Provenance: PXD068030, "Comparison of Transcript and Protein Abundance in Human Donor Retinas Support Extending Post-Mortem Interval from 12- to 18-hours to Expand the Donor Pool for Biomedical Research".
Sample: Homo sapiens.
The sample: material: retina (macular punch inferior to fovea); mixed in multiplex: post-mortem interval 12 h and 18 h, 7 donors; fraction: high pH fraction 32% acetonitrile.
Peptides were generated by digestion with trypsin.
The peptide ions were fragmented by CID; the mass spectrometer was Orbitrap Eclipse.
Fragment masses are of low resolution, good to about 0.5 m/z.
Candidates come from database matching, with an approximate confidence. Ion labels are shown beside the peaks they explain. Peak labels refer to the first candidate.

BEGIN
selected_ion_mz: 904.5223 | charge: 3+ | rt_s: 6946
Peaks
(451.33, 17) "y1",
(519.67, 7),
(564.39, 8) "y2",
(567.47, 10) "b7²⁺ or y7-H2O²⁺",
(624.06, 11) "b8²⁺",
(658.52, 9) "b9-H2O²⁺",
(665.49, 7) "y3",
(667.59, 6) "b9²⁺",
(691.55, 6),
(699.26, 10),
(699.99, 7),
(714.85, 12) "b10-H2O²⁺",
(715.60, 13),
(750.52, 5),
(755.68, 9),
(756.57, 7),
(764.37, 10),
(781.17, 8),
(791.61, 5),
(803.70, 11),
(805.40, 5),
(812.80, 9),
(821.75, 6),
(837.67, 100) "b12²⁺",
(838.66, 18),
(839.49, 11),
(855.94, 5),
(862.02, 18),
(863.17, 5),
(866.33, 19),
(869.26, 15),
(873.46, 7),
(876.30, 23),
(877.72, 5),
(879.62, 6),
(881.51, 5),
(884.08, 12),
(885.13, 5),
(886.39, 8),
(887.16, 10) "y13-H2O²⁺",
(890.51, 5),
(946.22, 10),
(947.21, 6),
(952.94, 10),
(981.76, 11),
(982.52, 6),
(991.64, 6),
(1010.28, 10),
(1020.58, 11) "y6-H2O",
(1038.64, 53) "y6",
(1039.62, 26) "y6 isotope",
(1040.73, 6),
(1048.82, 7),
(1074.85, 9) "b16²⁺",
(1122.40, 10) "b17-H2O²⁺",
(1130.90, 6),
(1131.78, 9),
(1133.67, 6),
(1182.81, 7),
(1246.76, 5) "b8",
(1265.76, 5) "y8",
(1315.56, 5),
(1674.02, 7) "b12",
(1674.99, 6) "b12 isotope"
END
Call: (tmtpro)-IC(cam)EVDLVISLNIPFETLK(tmtpro)
How sure: 90%
Chemical formula: C112[13C]14H209N23[15N]4O35S | Error: -0.9 ppm | Protein match: Adenylate kinase 4, mitochondrial (AK4, P27144) | Residues: 103-120 | Taxon: Homo sapiens | Residues whose order the peaks leave open: I1-I8, N11-I12, P13-E15